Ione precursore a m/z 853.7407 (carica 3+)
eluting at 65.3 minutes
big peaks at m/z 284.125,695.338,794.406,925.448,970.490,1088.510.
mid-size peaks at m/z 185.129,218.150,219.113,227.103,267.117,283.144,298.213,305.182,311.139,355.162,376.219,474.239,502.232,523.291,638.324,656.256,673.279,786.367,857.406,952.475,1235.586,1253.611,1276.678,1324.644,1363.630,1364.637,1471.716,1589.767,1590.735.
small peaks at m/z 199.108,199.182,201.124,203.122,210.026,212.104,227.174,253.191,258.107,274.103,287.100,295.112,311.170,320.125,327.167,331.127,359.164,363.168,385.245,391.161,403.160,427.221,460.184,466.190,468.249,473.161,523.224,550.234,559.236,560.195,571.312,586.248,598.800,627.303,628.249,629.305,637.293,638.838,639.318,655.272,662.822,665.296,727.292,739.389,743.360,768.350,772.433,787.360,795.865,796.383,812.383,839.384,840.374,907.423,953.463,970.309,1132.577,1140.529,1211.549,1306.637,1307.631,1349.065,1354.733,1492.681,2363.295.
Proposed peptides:
- AILSGEGDNLPEGAFYMVGDFASAK: near certain, 99%
Molecular formula: C114H171N27O38S
Calculated mass: 2558.1999 Da
Error: +0.1 ppm
Bonds covered: 20 of 24
Organism: Gibberella zeae
Residues whose order the peaks leave open: A1-I2, G5-E6, G7-D8, A24-K25
Matched peaks: 218.150 = y2 +AK, 305.182 = y3 +S, 376.219 = y4 +A, 523.291 = y5 +F, 638.324 = y6 +D, 695.338 = y7 +G, 794.406 = y8 +V, 925.448 = y9 +M, 1088.510 = y10 +Y, 1235.586 = y11 +F, 1306.637 = y12 +A, 1363.630 = y13 +G, 1492.681 = y14 +E, 185.129 = b2 +AI, 298.213 = b3 +L, 385.245 = b4 +S, 571.312 = b6 +GE, 743.360 = b8 +GD, 857.406 = b9 +N, 970.490 = b10 +L, 1253.611 = b13 +PEG, 1324.644 = b14 +A, 1471.716 = b15 +F, 201.124 = y2-NH3, 786.367 = y15-H2O 2+, 839.384 = b9-H2O, 840.374 = b9-NH3, 952.475 = b10-H2O, 953.463 = b10-NH3, 1307.631 = b14-NH3, 199.108 = int. PE-CO, 199.182 = int. IL-CO, 219.113 = int. AF, 227.103 = int. PE, 227.174 = int. IL, 258.107 = int. EGA, 267.117 = int. YM-CO, 274.103 = int. SGE, 283.144 = int. FY-CO, 284.125 = int. PEG, 287.100 = int. GDN, 295.112 = int. YM, 311.139 = int. FY, 320.125 = int. GDF, 331.127 = int. SGEG, 355.162 = int. PEGA, 391.161 = int. GDFA, 502.232 = int. PEGAF, 665.296 = int. PEGAFY, 1364.637 = y13 13C

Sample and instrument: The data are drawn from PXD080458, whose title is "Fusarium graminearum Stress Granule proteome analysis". Sample species: Fusarium graminearum. The sample: extract: stress granule-enriched fraction. Protease: trypsin. The mass spectrometer was Q Exactive.